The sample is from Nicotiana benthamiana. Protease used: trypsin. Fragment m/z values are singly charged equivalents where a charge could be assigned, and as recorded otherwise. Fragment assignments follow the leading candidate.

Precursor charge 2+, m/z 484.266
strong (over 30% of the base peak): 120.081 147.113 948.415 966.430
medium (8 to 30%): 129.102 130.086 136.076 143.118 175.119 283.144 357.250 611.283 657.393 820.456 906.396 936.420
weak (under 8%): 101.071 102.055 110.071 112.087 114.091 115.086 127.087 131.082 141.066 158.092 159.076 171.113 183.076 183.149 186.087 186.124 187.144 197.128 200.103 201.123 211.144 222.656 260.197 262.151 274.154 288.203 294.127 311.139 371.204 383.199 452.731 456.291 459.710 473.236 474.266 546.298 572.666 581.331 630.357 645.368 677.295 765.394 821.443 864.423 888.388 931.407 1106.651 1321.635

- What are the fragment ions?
  imm F at 120.08, y1 at 147.11, y1-H2O at 129.10, y6 at 657.39, y3 at 357.25, a2 at 283.14, imm Y at 136.08, y7 at 820.46, y1-NH3 at 130.09, b5 at 611.28, y2 at 260.20, b2 at 311.14

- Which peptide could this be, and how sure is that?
  FYGKDPLK 95%

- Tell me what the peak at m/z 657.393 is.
  m/z 657.393 is assigned as y6, that is, the last 6 residues (GKDPLK), charge 1+.

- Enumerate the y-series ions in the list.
  y1, y2, y3, y6 and y7.